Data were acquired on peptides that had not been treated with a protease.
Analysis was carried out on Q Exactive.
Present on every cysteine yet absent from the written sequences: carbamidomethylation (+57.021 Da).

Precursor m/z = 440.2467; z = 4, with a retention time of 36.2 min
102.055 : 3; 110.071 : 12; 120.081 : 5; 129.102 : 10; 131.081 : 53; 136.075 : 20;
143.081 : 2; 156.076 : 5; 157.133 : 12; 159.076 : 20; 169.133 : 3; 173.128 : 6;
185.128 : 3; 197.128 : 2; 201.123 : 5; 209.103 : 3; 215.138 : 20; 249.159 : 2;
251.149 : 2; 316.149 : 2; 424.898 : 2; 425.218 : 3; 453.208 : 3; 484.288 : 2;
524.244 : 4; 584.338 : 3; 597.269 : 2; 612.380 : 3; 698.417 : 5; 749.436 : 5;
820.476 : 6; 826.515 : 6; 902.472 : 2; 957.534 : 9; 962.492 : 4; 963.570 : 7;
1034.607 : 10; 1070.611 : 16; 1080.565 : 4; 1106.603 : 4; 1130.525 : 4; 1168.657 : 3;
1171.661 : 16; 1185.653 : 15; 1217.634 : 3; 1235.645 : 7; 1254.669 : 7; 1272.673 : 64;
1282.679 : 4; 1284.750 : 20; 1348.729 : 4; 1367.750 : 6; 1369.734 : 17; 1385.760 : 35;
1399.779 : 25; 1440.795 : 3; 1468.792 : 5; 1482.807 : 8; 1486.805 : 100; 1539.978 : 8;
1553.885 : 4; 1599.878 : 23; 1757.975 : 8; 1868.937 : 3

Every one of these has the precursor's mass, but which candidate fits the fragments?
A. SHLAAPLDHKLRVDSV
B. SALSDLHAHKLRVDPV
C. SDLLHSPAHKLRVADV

B: SALSDLHAHKLRVDPV. b and y ion matches: 1 for A, 11 for B and 1 for C.

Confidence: 99%
Identified fragments: 215.14 y2, 698.42 y6, 826.52 y7, 963.57 y8, 1034.61 y9, 1171.66 y10, 1284.75 y11, 1399.78 y12, 1486.81 y13, 1599.88 y14, 159.08 b2, 197.13 y2-H2O, 1468.79 y13-H2O, 131.08 a2, 157.13 int AL-CO, 173.13 int LS-CO, 185.13 int AL, 201.12 int LS, 209.10 int HA, 251.15 int LH, 316.15 int LSD, 453.21 int SDLH, 484.29 int LRVD, 110.07 immonium H